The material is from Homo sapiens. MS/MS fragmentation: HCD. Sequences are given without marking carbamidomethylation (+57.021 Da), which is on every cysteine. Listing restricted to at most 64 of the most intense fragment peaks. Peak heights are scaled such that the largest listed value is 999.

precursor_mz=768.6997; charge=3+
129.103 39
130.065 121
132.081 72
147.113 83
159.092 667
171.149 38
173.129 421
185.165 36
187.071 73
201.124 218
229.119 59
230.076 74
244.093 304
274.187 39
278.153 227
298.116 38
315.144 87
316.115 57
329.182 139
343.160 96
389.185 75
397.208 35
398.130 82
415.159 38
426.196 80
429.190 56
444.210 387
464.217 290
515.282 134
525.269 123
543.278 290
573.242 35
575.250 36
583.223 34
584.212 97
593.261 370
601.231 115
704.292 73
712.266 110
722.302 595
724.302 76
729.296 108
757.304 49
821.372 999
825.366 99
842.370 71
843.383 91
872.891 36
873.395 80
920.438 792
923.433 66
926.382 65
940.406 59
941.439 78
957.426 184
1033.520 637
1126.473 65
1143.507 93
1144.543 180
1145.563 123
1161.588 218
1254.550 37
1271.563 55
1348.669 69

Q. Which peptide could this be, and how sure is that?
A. SLQDVGGDANWQLVVEEGEMK
Estimated probability: 99%

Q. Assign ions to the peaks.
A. 821.372 y7, 920.438 y8, 159.092 immonium W, 1033.520 y9, 722.302 y6, 173.129 a2, 444.210 b4, 593.261 y5, 244.093 int QD, 543.278 b5, 464.217 y4, 278.153 y2, 1161.588 y10, 201.124 b2, 957.426 b10, 329.182 b3, 515.282 a5, 525.269 b5-H2O, 825.366 b9-H2O, 343.160 int QDV, 1143.507 b11, 843.383 b9, 315.144 int WQ, 147.113 y1, 426.196 b4-H2O, 389.185 y3-H2O, 230.076 int GGD, 704.292 y6-H2O, 187.071 int DA, 1126.473 b11-NH3, 940.406 b10-NH3, 229.119 int VE, 316.115 int EEG, 429.190 int NWQ, 1271.563 b12, 129.103 y1-H2O, 575.250 y5-H2O, 872.891 y16-NH3 2+